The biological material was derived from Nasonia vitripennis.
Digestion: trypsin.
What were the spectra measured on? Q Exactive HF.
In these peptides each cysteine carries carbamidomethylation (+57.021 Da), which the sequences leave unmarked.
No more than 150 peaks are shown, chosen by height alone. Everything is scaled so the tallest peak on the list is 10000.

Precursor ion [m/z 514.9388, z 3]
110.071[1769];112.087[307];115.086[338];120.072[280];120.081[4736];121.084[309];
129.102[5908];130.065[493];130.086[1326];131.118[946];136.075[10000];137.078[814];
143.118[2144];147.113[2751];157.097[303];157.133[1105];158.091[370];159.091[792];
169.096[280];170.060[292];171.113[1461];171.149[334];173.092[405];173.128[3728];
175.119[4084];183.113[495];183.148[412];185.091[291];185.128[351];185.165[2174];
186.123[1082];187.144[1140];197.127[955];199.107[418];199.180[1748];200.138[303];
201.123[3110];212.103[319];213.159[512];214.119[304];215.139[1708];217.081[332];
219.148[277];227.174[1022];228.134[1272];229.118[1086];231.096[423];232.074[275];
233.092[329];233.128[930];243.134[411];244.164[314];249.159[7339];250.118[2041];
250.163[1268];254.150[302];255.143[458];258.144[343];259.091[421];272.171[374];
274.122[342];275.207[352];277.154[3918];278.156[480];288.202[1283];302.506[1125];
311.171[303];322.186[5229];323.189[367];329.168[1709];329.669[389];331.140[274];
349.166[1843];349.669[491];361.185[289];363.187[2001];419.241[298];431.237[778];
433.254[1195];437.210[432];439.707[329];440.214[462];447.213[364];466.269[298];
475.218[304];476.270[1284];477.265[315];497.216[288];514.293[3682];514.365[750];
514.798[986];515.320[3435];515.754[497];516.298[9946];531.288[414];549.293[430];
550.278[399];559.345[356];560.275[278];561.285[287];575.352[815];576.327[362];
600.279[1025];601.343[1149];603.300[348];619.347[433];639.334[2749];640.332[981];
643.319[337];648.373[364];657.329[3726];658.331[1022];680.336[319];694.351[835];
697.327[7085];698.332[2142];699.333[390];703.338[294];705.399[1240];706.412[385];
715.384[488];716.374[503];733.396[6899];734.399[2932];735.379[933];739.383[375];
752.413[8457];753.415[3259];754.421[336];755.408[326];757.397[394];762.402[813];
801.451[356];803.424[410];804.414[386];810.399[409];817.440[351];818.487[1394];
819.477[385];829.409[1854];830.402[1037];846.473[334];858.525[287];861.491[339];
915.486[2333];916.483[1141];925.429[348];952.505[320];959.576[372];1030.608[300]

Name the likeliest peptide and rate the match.
1) RIYVSNIPYDFR [confident]

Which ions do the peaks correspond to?
imm. R-NH3 (112.087), imm. F (120.081), imm. F isotope (121.084), imm. Y (136.075), imm. Y isotope (137.078), y1-NH3 (158.091), y1 (175.119), y2 (322.186), y2 isotope (323.189), y5^2 (349.166), y5^2 isotope (349.669), b3 (433.254), y3 (437.210), y4 (600.279), b5-H2O (601.343), b5 (619.347), y5 (697.327), y5 isotope (698.332), y5 2nd isotope (699.333), a6 (705.399), b6-H2O (715.384), b6-NH3 (716.374), b6 (733.396), b6 isotope (734.399), y6 (810.399), a7 (818.487), b7 (846.473)

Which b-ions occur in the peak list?
b3, b5, b6 and b7.

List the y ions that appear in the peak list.
y1, y2, y3, y4, y5 and y6.

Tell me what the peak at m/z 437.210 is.
That's y3 at m/z 437.210, in other words the last 3 residues (DFR), charge 1+.

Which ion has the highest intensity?
Identity of m/z 136.075: imm. Y - the immonium ion of tyrosine.